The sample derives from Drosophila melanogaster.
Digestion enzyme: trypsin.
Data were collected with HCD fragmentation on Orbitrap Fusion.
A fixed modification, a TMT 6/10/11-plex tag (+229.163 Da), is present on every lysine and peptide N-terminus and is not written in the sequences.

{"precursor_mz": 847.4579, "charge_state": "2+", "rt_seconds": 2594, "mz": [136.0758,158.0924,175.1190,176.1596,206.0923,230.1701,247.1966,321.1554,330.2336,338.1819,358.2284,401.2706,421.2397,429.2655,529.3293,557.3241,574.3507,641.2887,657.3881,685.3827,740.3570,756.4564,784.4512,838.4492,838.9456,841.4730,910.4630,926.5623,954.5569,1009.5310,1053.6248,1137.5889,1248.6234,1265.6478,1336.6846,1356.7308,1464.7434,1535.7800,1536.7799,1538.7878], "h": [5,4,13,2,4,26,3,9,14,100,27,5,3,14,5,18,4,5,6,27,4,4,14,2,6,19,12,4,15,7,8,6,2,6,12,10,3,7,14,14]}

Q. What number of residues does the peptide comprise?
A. Number of residues: 13.

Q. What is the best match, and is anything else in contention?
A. QAQQVGLVTSDYR (confidence 0.99)

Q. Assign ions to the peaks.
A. y1 175.1190, y2 338.1819, y5 641.2887, y6 740.3570, y8 910.4630, y9 1009.5310, y10 1137.5889, y11 1265.6478, y12 1336.6846, b1 358.2284, b2 429.2655, b3 557.3241, b4 685.3827, b5 784.4512, b6 841.4730, b7 954.5569, b8 1053.6248, b11 1356.7308, y1-NH3 158.0924, y2-NH3 321.1554, y11-NH3 1248.6234, a1 330.2336, a2 401.2706, a3 529.3293, a4 657.3881, a5 756.4564, a7 926.5623, prec-H2O++ 838.4492, prec-NH3++ 838.9456, immonium Y 136.0758, intact tag 230.1701

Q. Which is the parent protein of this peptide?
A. Grik, isoform C (Grik, A0A0B4KHJ0), residues 229 to 241.

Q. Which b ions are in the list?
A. b1, b2, b3, b4, b5, b6, b7, b8 and b11.

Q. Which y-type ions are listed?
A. y1, y2, y5, y6, y8, y9, y10, y11 and y12.

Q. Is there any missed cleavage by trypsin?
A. Zero.